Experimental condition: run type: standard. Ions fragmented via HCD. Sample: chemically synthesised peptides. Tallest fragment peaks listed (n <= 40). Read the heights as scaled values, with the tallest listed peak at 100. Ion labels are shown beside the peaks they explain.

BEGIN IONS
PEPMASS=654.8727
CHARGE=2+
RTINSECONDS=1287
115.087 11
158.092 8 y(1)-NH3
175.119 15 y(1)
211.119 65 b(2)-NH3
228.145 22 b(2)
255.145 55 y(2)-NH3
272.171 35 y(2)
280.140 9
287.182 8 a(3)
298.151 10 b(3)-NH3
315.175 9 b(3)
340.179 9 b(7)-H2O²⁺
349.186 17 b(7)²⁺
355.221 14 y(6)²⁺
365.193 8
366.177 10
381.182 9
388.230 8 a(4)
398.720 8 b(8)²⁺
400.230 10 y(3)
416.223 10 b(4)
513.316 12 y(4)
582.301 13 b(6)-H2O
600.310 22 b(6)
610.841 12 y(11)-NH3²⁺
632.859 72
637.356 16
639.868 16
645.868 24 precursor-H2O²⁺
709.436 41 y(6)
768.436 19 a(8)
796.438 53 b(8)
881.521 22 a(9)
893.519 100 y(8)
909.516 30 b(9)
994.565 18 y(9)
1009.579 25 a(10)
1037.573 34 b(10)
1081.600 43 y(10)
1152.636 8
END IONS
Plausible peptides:
1. ARSTPSPVLQPR, 99%
Matched intensity: 83%
Bond coverage: 9 of 11